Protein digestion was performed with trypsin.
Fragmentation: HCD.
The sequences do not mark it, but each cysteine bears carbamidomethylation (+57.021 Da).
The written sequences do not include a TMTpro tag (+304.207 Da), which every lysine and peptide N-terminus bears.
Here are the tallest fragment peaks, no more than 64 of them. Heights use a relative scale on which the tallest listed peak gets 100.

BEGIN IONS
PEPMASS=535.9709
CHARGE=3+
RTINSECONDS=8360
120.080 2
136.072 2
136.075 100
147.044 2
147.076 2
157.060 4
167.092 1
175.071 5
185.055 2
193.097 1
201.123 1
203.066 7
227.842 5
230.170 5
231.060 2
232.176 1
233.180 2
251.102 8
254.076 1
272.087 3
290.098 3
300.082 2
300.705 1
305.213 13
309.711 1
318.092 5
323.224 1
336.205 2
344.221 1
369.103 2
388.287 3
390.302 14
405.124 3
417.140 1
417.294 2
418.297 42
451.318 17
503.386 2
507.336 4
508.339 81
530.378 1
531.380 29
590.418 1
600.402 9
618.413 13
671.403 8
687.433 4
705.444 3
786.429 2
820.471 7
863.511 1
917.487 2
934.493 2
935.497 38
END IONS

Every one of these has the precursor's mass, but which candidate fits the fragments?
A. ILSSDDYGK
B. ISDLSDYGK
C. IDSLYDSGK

Option A. Counting the matched b and y ions gives 11 for A, 8 for B and 3 for C.

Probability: 0.99
Peak annotations:
136.075	imm(Y)
508.339	y2+
418.297	b1+
935.497	b6+
531.380	b2+
451.318	y1+
390.302	a1+
618.413	b3+
305.213	intact tag
600.402	b3-H2O+
671.403	y3+
820.471	b5+
203.066	int(SD)
175.071	int(SS)
318.092	int(SDD)
157.060	int(SS-H2O)
687.433	b4-H2O+
272.087	int(SSD-H2O)
705.444	b4+
405.124	int(SSDD)
290.098	int(SSD)
147.076	int(SS-CO)
786.429	y4+
185.055	int(SD-H2O)
503.386	a2+
917.487	b6-H2O+
300.082	int(SDD-H2O)
336.205	y3++
231.060	int(DD)
590.418	a3+
201.123	int(LS)